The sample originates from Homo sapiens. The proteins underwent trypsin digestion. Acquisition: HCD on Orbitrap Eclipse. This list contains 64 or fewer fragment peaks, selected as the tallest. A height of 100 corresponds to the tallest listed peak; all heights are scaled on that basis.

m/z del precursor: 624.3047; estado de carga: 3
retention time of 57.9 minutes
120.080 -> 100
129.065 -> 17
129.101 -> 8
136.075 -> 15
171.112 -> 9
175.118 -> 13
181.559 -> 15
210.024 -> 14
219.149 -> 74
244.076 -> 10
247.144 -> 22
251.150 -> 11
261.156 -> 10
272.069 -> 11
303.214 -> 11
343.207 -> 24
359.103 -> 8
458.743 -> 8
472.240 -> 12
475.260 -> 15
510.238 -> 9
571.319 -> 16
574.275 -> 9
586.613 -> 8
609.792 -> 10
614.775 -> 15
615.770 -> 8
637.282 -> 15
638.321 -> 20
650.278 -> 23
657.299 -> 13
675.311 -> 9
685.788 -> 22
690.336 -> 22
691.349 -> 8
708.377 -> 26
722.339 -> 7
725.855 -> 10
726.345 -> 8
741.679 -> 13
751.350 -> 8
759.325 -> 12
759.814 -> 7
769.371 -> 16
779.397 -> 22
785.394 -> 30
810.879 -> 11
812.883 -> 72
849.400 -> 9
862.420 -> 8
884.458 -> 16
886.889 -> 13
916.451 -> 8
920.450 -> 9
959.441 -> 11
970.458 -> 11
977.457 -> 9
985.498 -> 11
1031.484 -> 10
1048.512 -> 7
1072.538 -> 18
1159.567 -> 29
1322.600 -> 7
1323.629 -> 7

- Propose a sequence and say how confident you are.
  {"LHGPTFAAC(cam)HAHVEPAR": "90%"}

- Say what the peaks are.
  120.080 F immonium, 708.377 y6+, 343.207 y3+, 571.319 y5+, 175.118 y1+, 810.879 y15++, 251.150 b2+, 609.792 y11++, 574.275 y10++, 458.743 y8++, 691.349 y6-NH3+, 586.613 y16+++